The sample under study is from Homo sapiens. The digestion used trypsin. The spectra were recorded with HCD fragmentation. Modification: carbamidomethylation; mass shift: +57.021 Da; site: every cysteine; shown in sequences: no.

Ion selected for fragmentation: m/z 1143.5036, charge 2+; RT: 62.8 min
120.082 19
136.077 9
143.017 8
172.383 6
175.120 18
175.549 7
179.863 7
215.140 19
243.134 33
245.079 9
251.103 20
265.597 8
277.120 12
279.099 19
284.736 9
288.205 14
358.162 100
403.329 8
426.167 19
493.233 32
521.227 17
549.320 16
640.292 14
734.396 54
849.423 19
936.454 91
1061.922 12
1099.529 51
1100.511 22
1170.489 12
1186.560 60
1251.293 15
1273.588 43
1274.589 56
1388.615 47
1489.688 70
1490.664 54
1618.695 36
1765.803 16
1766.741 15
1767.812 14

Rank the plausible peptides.
LEDYFETDSSYSDANNFIR (99%)

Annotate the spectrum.
358.16 b3, 936.45 y8, 1489.69 y13, 1186.56 y10, 1274.59 y11 iso1, 734.40 y6, 1099.53 y9, 1388.62 y12, 1273.59 y11, 1618.70 y14, 243.13 b2, 493.23 a4, 251.10 int. SY, 120.08 imm F, 279.10 int. DY, 849.42 y7, 426.17 int. DYF, 215.14 a2, 175.12 y1, 521.23 b4, 549.32 y4, 1765.80 y15, 288.21 y2, 277.12 int. FE, 245.08 int. ED, 136.08 imm Y

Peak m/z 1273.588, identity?
You are looking at y11 at m/z 1273.588, which corresponds to the last 11 residues (SSYSDANNFIR), charge 1+.

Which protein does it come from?
Tyrosine-protein kinase FRK (FRK, P42685), residues 487 to 505.